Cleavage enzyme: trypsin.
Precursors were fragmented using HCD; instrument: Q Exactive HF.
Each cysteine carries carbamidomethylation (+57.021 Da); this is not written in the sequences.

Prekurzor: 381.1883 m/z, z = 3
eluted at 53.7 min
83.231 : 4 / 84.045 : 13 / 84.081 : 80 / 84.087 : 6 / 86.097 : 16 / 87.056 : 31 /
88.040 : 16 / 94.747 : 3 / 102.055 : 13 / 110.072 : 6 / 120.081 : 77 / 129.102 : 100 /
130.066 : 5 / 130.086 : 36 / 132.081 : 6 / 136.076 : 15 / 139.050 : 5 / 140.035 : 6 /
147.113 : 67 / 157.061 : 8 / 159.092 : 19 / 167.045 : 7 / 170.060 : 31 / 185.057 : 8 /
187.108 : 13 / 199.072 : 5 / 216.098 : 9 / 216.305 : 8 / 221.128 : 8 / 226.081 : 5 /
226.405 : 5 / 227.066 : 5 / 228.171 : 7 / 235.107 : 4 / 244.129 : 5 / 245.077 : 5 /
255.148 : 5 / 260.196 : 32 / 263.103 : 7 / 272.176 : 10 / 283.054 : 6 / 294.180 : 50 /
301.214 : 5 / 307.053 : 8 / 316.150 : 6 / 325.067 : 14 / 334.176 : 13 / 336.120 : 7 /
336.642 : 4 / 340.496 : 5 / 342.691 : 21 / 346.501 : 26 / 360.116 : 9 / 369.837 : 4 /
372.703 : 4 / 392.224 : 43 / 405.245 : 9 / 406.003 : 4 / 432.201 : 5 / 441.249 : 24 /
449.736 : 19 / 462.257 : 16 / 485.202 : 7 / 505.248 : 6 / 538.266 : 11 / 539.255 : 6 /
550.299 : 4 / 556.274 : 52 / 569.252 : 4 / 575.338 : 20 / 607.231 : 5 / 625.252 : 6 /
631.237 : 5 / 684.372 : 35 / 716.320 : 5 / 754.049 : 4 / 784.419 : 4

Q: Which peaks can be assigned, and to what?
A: {"84.045": "imm(E-18)", "84.081": "imm(K-17)", "87.056": "a1", "88.040": "imm(D)", "102.055": "imm(E)", "120.081": "imm(F)", "129.102": "y1-18", "130.086": "y1-17", "147.113": "y1", "216.098": "a2", "221.128": "y3^2", "226.081": "b2-18", "227.066": "b2-17", "228.171": "VK internal", "235.107": "DF-28 internal", "244.129": "KD internal", "245.077": "ED internal", "263.103": "DF internal", "294.180": "y2", "334.176": "y5-17^2", "342.691": "y5^2", "392.224": "y6^2", "441.249": "y3", "449.736": "y7^2", "505.248": "y8-18^2", "538.266": "y4-18", "539.255": "y4-17", "556.274": "y4", "569.252": "b5-17", "684.372": "y5"}

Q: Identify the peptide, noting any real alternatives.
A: NEDVKDFFK (high, 99%)

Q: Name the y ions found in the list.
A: y1, y2, y3, y4, y5, y6 and y7.

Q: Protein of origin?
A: Uncharacterized protein (PBR_0153, D8DXW8), residues 43 to 51.

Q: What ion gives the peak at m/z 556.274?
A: The signal at m/z 556.274 corresponds to y4, namely the last 4 residues (DFFK), charge 1+.